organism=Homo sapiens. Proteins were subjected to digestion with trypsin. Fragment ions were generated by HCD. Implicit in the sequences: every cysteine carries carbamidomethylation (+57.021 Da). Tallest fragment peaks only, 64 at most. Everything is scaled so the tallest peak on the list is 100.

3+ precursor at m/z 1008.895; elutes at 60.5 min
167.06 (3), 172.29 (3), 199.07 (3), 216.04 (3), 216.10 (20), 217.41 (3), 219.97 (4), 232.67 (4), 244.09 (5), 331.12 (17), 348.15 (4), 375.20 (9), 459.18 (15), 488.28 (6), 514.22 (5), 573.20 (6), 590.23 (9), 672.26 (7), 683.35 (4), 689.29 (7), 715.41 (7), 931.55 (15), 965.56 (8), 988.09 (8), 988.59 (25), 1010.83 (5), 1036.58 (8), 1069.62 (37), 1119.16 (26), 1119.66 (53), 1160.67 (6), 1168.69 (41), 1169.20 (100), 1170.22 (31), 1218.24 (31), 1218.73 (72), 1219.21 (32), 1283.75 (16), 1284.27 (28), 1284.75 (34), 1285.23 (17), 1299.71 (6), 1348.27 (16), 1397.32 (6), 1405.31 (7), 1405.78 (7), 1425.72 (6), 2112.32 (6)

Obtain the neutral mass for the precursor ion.
3023.663 Da, i.e. (m/z − 1.00728) × 3.

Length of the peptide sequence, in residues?
27 residues long.

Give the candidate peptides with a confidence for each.
TNDQMVVVYLASLIRSVVALHNLINNK 0.99

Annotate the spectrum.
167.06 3 unknown
172.29 3 unknown
199.07 3 b2-17
216.04 3 unknown
216.10 20 b2
217.41 3 unknown
219.97 4 unknown
232.67 4 unknown
244.09 5 unknown
331.12 17 b3
348.15 4 unknown
375.20 9 y3
459.18 15 b4
488.28 6 y4
514.22 5 unknown
573.20 6 b5-17
590.23 9 b5
672.26 7 b6-17
683.35 4 unknown
689.29 7 b6
715.41 7 y6
931.55 15 y17^2
965.56 8 y8
988.09 8 y18^2
988.59 25 unknown
1010.83 5 unknown
1036.58 8 y9
1069.62 37 y19^2
1119.16 26 y20^2
1119.66 53 y20^2 iso1
1160.67 6 unknown
1168.69 41 y21^2
1169.20 100 y21^2 iso1
1170.22 31 unknown
1218.24 31 y22^2
1218.73 72 y22^2 iso1
1219.21 32 unknown
1283.75 16 y23^2
1284.27 28 unknown
1284.75 34 unknown
1285.23 17 unknown
1299.71 6 unknown
1348.27 16 unknown
1397.32 6 unknown
1405.31 7 y25^2
1405.78 7 unknown
1425.72 6 unknown
2112.32 6 unknown

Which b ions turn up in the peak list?
b2, b3, b4, b5 and b6.

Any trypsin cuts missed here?
The number of missed sites is 1: after R15.